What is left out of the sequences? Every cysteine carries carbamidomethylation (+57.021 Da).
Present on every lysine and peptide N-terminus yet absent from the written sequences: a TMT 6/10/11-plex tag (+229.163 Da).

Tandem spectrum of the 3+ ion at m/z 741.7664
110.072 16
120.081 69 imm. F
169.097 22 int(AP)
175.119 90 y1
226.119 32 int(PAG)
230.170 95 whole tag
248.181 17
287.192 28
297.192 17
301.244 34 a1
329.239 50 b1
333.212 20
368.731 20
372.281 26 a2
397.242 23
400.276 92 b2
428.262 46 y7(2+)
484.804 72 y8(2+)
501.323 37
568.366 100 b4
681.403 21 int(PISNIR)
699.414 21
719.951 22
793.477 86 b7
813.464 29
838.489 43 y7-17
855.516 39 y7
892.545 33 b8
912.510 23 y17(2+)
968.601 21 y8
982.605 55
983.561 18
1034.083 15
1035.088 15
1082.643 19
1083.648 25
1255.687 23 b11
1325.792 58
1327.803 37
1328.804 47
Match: VAPAPAGVFTDIPISNIRR, probability 0.99
Modified residues: only the fixed ones | Molecular formula: C98[13C]4H168N27[15N]O27 | Theoretical neutral mass: 2222.2738 Da | Share of listed intensity explained: 65% | Protein: Dihydrolipoyllysine-residue acetyltransferase component of pyruvate dehydrogenase complex, mitochondrial (Dlat, Q8BMF4) | Taxon: Mus musculus | Measured neutral mass: 2222.277 Da

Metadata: This one is from Mus musculus. Left ventricles homogenized and sonicated, trypsin digested, TMT 10-plex labelled, high-pH reversed-phase fractionated; nanoLC on Easy-nLC, 120 min gradient, Q-Exactive HF DDA top 15. Experimental condition: strain: C57BL/6J; material: heart left ventricle. The digestion used trypsin. The fragmentation method was HCD.